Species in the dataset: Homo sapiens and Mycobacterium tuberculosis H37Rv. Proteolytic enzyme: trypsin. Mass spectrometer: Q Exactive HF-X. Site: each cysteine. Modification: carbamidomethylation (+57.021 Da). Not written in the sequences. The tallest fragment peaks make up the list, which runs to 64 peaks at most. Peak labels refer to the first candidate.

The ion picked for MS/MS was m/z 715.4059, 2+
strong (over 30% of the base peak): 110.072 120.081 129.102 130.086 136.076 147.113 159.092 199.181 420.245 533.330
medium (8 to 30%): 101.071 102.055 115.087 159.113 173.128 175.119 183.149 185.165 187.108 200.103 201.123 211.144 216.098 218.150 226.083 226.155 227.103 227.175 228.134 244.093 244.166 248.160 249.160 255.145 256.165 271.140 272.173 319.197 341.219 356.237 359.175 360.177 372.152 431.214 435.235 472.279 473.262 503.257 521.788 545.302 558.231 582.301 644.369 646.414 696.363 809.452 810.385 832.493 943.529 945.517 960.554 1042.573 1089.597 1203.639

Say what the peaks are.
[(147.113, "y1 +K"), (218.150, "y2 +A"), (319.197, "y3 +T"), (420.245, "y4 +T"), (533.330, "y5 +L"), (646.414, "y6 +L"), (832.493, "y7 +W"), (960.554, "y8 +Q"), (1089.597, "y9 +E"), (545.302, "y9^2"), (1203.639, "y10 +N"), (227.175, "b2 +LI"), (341.219, "b3 +N"), (129.102, "y1-H2O"), (130.086, "y1-NH3"), (201.123, "y2-NH3"), (943.529, "y8-NH3"), (199.181, "a2"), (372.152, "NEQ internal"), (558.231, "NEQW internal"), (101.071, "Q immonium"), (102.055, "E immonium"), (159.092, "W immonium")]

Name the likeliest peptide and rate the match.
  LINEQWLLTTAK | 0.99

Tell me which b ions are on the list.
b2 and b3.

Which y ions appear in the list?
y1, y2, y3, y4, y5, y6, y7, y8, y9 and y10.